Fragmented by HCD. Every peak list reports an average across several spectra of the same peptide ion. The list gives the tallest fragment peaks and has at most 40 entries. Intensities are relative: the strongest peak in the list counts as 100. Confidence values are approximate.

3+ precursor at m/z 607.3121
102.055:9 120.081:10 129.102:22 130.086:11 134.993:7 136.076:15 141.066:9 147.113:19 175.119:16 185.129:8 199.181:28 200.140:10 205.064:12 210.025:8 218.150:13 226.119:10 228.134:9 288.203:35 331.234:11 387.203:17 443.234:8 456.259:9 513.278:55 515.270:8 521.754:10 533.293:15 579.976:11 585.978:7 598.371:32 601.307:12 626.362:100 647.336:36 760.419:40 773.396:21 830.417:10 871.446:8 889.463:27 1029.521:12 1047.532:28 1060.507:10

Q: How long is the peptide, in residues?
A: Number of residues: 17.

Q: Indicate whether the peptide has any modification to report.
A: Modified: yes (oxidation on M7).

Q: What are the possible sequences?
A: RGELGIM(+15.99)GTELNSDLAK (confidence 99%)

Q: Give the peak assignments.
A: E immonium 102.055 | y1-H2O+ 129.102 | y1-NH3+ 130.086 | y1+ 147.113 | int(LA) 185.129 | y2-H2O+ 200.140 | int(M(+15.99)G) 205.064 | y2+ 218.150 | int(LN) 228.134 | y3+ 331.234 | b7++ 387.203 | b4+ 456.259 | b5+ 513.278 | b10-H2O++ 521.754 | y5+ 533.293 | parent-CH4SO+++ 585.978 | a6+ 598.371 | parent-H2O+++ 601.307 | b6+ 626.362 | y6+ 647.336 | y7+ 760.419 | b7+ 773.396 | b8+ 830.417 | y8-H2O+ 871.446 | y8+ 889.463 | y10-H2O+ 1029.521 | y10+ 1047.532 | b10+ 1060.507

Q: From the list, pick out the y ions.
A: y1, y2, y3, y5, y6, y7, y8 and y10.

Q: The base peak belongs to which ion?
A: mz=626.362; ion=b6+; description=the first 6 residues (RGELGI), charge 1+

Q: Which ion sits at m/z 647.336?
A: That's y6+ at m/z 647.336, in other words the last 6 residues (NSDLAK), charge 1+.